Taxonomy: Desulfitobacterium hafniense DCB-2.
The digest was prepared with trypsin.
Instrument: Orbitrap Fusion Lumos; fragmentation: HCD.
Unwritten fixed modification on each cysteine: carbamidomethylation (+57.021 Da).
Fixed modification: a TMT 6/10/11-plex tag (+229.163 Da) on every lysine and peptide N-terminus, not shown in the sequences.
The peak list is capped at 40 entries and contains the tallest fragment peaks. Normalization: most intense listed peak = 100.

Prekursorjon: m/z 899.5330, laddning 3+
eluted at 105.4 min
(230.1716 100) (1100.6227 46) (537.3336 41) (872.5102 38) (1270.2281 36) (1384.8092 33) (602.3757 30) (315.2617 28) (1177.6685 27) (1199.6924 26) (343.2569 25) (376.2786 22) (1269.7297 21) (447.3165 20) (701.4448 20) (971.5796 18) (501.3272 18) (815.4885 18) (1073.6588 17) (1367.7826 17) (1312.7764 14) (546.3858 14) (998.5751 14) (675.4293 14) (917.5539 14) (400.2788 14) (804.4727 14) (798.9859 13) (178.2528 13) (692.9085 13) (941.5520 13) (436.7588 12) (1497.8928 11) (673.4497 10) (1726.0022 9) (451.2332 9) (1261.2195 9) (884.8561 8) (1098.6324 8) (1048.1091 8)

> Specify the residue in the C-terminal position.
Lysine, symbol K.

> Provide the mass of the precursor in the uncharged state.
By the relation M = (m/z − 1.00728) × 3, M is 2695.577 Da.

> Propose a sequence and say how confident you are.
IGTTVNGVEVLPVDRLEEVAK [99%]

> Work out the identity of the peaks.
ion	m/z
tag ion	230.1716
a1	315.2617
b1	343.2569
y1	376.2786
b2	400.2788
y2	447.3165
b3	501.3272
y7^2	537.3336
y3	546.3858
b4	602.3757
a5	673.4497
y4	675.4293
y10^2	692.9085
b5	701.4448
y12^2	798.9859
y5	804.4727
b6	815.4885
b7	872.5102
y6	917.5539
y15^2	941.5520
b8	971.5796
y16^2	998.5751
y17^2	1048.1091
y7	1073.6588
y18^2	1098.6324
b9	1100.6227
y20^2	1177.6685
b10	1199.6924
b11	1312.7764
y10-17	1367.7826
y10	1384.8092
y11	1497.8928
y13	1726.0022

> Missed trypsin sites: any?
No cut occurred after R15, so the count is 1.

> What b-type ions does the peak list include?
b1, b2, b3, b4, b5, b6, b7, b8, b9, b10 and b11.

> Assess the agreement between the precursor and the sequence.
theoretical_mz=899.5248; error=+9.1 ppm.